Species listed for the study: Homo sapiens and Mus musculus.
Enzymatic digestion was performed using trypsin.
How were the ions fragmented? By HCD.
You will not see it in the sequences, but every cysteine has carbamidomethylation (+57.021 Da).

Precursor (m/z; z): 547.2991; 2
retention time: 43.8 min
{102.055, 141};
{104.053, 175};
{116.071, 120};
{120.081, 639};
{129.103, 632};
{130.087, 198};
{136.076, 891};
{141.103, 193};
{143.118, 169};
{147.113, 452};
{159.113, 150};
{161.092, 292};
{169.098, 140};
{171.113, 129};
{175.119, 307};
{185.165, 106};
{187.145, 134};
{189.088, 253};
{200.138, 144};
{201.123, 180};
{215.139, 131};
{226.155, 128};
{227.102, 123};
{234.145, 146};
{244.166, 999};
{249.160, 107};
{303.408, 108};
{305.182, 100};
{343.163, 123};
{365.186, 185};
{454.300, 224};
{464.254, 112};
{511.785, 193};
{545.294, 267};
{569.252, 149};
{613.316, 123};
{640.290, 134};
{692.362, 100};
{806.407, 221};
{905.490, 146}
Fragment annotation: 244.166 y2; 129.103 y1-H2O; 147.113 y1; 454.300 y4; 130.087 y1-NH3; 511.785 y9++; 141.103 a2; 569.252 int PENLD; 102.055 imm. E; 169.098 b2; 640.290 b6; 226.155 y2-H2O; 343.163 int NLD
Call: APENLDPIPK
P(correct): 99%
Mods: none
Elemental formula: C49H80N12O16
Error: +1.9 ppm
Intensity explained: 40%
Backbone bonds with an ion: 5 of 9
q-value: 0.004
Protein's organism: Mus musculus
Specificity: one end was not made by the enzyme